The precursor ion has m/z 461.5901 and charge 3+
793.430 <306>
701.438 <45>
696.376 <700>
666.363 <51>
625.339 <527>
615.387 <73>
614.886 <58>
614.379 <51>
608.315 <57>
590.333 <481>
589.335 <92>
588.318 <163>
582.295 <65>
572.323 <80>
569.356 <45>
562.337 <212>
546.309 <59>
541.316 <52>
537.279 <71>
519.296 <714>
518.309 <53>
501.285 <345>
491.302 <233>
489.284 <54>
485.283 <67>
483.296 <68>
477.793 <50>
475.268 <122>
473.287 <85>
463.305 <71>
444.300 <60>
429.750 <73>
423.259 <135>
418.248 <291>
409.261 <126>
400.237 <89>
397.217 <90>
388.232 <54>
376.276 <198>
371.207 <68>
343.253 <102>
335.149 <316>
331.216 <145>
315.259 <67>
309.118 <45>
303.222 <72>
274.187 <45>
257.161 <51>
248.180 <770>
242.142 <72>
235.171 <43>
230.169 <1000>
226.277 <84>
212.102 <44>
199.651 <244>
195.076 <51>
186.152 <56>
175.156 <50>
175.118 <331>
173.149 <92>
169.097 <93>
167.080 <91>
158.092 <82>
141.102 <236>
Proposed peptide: (+229.16)-TSTAPAAS(-18.01)PNVR (0.90)
Modified residues: a TMT 6/10/11-plex tag on the N-terminus and dehydration on S8
Elemental formula: C56[13C]4H100N17[15N]O19
Calculated mass: 1381.7517 Da
Cleavages seen: 10 of 11
Species: Homo sapiens
Neutral mass: 1381.748 Da
Stretches of unproven order: A7-S8
Peak identities:
| m/z | ion |
|---|---|
| 230.169 | cleaved tag |
| 519.296 | b3 |
| 696.376 | y7 |
| 625.339 | y6 |
| 590.333 | b4 |
| 501.285 | b3-H2O |
| 175.118 | y1 |
| 793.430 | y8 |
| 418.248 | b2 |
| 141.102 | AP-CO internal |
| 491.302 | a3 |
| 562.337 | a4 |
| 331.216 | b1 |
| 169.097 | AP internal |
| 167.080 | S(-18.01)P internal |
| 397.217 | y8++ |
| 400.237 | b2-H2O |
| 158.092 | y1-NH3 |
| 572.323 | b4-H2O |
| 303.222 | a1 |
| 537.279 | y5-NH3 |
| 485.283 | y4 |
| 608.315 | y6-NH3 |
| 388.232 | y3 |
| 257.161 | y2-NH3 |
| 274.187 | y2 |
| 212.102 | PN internal |

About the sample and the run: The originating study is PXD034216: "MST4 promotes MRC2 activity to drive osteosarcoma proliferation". The sample material stems from Homo sapiens. Digested with trypsin. Fragment spectra were generated by HCD and measured on Orbitrap Fusion.